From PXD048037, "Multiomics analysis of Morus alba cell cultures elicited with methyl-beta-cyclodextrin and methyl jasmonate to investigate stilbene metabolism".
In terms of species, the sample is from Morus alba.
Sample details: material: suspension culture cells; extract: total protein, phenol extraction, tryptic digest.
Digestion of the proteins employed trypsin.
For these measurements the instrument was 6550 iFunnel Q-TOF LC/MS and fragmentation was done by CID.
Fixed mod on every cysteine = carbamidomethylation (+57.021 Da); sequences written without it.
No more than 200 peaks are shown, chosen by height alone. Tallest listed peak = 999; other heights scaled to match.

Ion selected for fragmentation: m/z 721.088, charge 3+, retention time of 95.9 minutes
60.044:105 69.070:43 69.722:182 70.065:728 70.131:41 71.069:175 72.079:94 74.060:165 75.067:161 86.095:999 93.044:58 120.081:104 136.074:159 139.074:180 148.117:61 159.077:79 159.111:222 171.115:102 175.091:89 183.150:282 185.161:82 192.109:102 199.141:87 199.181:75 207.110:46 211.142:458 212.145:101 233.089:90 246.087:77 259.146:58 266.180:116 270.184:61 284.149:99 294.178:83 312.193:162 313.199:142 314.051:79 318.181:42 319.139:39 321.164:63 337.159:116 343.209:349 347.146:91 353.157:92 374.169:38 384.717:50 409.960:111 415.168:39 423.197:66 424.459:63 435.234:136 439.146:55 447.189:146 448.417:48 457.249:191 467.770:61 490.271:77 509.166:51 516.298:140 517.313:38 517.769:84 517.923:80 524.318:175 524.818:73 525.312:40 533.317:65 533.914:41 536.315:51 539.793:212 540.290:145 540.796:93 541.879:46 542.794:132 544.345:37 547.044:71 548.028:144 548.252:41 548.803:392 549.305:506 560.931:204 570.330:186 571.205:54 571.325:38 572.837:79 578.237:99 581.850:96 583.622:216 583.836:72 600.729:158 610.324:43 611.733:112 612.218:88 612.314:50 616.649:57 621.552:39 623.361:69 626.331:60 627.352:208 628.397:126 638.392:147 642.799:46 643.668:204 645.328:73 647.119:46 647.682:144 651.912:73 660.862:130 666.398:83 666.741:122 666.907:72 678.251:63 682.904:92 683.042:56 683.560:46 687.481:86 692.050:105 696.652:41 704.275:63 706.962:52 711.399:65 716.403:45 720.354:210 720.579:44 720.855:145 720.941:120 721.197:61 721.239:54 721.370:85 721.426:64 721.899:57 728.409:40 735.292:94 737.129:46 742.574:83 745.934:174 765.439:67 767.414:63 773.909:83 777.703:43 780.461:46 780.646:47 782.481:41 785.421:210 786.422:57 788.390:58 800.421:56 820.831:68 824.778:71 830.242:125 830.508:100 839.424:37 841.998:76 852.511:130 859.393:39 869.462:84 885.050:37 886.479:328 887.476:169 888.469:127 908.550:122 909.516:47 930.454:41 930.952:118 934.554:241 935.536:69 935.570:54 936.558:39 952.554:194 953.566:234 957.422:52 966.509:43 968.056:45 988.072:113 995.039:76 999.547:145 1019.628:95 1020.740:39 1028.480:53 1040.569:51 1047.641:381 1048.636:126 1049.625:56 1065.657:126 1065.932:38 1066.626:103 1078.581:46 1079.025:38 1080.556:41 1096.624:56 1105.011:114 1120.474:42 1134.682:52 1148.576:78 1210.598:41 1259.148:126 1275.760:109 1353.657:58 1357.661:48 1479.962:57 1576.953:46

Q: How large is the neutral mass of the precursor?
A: 2160.242 Da, the result of (m/z minus 1.00728) times 3.

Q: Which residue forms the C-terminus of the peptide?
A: R, that is, arginine.

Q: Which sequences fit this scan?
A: AVFLVHLATIPITGTGINPAR (99%)

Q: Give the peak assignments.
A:
y3+ 343.21
y4+ 457.25
y5+ 570.33
y6+ 627.35
y7+ 728.41
y8+ 785.42
y9+ 886.48
y10+ 999.55
y11+ 1096.62
y11++ 548.80
b2+ 171.12
b3+ 318.18
b7+ 780.46
b9+ 952.55
b10+ 1065.66
b10++ 533.32
b11++ 581.85
b12+ 1275.76
b12++ 638.39
y6-NH3+ 610.32
y8-H2O+ 767.41
y9-NH3+ 869.46
y9-NH3++ 435.23
y11-H2O+ 1078.58
y11-H2O++ 539.79
b9-H2O+ 934.55
b9-H2O++ 467.77
b10-H2O+ 1047.64
b10-H2O++ 524.32
b11-H2O++ 572.84
immonium P 70.07
immonium V 72.08
immonium T 74.06
immonium L/I 86.10
immonium F 120.08
b10-H2O++ isotope 524.82
y11-H2O++ isotope 540.29
y11-H2O++ 2nd isotope 540.80
y11++ isotope 549.31
y8+ isotope 786.42
y9+ isotope 887.48
b10-H2O+ isotope 1048.64

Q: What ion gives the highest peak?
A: It is immonium L/I at m/z 86.095: the immonium ion of leucine or isoleucine.

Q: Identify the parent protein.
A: Aquaporin PIP1-2 (L484_015595, W9SDH0, Morus notabilis), residues 220 to 240; number of other genes with the same peptide: 2.

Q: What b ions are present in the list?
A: b2, b3, b7, b9, b10, b11 and b12.

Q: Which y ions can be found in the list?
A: y3, y4, y5, y6, y7, y8, y9, y10 and y11.